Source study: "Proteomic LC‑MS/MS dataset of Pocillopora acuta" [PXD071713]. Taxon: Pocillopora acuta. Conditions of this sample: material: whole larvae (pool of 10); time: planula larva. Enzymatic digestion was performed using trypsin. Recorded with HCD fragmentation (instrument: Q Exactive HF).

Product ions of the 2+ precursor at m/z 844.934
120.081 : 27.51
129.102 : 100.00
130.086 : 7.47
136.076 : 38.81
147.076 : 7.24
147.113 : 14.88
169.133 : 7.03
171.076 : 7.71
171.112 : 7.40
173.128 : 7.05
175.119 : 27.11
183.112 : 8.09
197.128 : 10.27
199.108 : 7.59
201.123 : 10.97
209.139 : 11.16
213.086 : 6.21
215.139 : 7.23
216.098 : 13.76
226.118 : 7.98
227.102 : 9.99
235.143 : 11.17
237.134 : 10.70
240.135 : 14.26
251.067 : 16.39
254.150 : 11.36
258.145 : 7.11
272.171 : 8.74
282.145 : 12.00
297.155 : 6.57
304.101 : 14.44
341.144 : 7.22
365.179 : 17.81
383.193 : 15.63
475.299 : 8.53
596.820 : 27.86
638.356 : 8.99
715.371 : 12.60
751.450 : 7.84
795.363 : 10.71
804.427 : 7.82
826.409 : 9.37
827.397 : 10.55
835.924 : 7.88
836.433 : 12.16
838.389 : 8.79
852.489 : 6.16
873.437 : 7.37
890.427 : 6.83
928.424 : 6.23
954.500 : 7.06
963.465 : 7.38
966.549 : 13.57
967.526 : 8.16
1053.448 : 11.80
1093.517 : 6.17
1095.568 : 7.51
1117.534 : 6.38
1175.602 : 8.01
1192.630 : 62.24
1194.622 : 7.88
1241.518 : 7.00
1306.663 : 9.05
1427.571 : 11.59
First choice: [Gln->pyro-Glu]-QAVTNPENTLYATKR [99%]
PTMs: cyclisation to pyroglutamate on the N-terminus; Formula: C73H117N21O25; Calculated monoisotopic mass: 1687.8529 Da; Bonds covered: 10 of 14; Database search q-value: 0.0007; Neutral mass: 1687.853 Da; Order taken from the database: Q1-V3, A12-K14
Explained peaks:
m/z 136.08: Y immonium
m/z 175.12: y1
m/z 254.15: a3
m/z 282.15: b3
m/z 341.14: NPE internal
m/z 365.18: b4-H2O
m/z 383.19: b4
m/z 475.30: y4
m/z 596.82: y10^2
m/z 638.36: y5
m/z 751.45: y6
m/z 835.92: precursor-H2O^2
m/z 836.43: precursor-NH3^2
m/z 852.49: y7
m/z 966.55: y8
m/z 1095.57: y9
m/z 1175.60: y10-NH3
m/z 1192.63: y10
m/z 1306.66: y11